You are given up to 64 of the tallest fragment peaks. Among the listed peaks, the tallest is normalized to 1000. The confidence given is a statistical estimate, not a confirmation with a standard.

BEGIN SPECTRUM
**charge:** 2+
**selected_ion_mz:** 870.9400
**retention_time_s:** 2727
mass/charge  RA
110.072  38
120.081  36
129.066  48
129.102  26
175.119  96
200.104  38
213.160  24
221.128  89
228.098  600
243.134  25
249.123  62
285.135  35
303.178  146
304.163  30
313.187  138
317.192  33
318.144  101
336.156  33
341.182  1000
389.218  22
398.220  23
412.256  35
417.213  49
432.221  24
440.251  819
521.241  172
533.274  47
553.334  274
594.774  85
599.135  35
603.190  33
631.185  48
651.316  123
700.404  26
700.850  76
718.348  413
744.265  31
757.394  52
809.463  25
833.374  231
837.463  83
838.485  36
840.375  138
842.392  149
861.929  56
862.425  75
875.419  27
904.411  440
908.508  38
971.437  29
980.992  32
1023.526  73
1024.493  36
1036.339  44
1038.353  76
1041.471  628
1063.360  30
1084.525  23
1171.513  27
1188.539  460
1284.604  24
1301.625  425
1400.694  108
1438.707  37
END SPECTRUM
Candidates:
1) (ac)-GQLVLFHADGQTEQR, probability 99%
Theoretical neutral mass: 1739.8591 Da; Mass error: +3.6 ppm; Intensity explained: 85%; Cleavages seen: 12 of 14; From protein: N-acetylglucosamine-1-phosphodiester alpha-N-acetylglucosaminidase (NAGPA, Q9UK23); Residues: 249-263; Species: Homo sapiens; Neutral mass: 1739.865 Da
Matched peaks: 175.12 -> y1 | 303.18 -> y2 | 432.22 -> y3 | 533.27 -> y4 | 718.35 -> y6 | 833.37 -> y7 | 904.41 -> y8 | 1041.47 -> y9 | 521.24 -> y9 2+ | 1188.54 -> y10 | 594.77 -> y10 2+ | 1301.63 -> y11 | 651.32 -> y11 2+ | 1400.69 -> y12 | 700.85 -> y12 2+ | 757.39 -> y13 2+ | 228.10 -> b2 | 341.18 -> b3 | 440.25 -> b4 | 553.33 -> b5 | 700.40 -> b6 | 837.46 -> b7 | 908.51 -> b8 | 1023.53 -> b9 | 1438.71 -> b13 | 1171.51 -> y10-NH3 | 1284.60 -> y11-NH3 | 200.10 -> a2 | 313.19 -> a3 | 412.26 -> a4 | 809.46 -> a7 | 861.93 -> precursor-H2O 2+ | 862.43 -> precursor-NH3 2+ | 213.16 -> internal-LV | 285.14 -> internal-FH | 398.22 -> internal-LFH | 110.07 -> imm(H) | 120.08 -> imm(F)

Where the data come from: The sample analysed here came from Homo sapiens. Protease used: trypsin. Fragmentation used: HCD.